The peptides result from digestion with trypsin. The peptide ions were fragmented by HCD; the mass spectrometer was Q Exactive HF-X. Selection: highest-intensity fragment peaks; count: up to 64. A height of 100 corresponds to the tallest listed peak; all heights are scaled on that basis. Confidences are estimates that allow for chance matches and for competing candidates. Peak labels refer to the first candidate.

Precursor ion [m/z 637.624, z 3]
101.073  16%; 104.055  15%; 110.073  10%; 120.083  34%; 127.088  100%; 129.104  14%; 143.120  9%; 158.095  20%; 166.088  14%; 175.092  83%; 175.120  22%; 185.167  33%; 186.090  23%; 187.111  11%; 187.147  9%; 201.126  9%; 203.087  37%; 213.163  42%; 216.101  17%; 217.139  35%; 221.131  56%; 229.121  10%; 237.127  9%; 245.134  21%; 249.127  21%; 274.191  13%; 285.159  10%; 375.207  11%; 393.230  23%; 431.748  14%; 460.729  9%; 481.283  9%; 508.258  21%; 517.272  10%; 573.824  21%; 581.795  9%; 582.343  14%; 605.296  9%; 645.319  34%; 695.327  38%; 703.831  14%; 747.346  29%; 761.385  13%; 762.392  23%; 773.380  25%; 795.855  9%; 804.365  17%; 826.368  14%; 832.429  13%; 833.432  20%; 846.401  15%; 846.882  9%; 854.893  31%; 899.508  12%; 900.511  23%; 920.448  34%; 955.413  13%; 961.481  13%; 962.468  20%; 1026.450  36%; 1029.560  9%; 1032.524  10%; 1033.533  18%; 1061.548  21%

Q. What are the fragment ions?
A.
y1: 175.120
y3: 393.230
y4: 508.258
y5: 645.319
y6: 773.380
y7: 920.448
y7^2+: 460.729
y8: 1033.533
y8^2+: 517.272
y9^2+: 581.795
y11^2+: 703.831
y12^2+: 747.346
y13^2+: 804.365
y14^2+: 854.893
b2: 203.087
y1-17: 158.095
y13-17^2+: 795.855
a2: 175.092
immonium Q: 101.073
immonium M: 104.055
immonium H: 110.073
immonium F: 120.083

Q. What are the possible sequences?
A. AMTNSDEELFQHDFAR
How sure: very strong, 99%

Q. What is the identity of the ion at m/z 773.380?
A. m/z 773.380 = y6; the last 6 residues (QHDFAR), charge 1+.

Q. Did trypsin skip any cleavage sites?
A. None were missed.

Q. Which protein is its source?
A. Cof-type HAD-IIB family hydrolase (KII88_03055, A0AB35FYK7, Leuconostoc gelidum), residues 234 to 249 (shared; other genes: 2).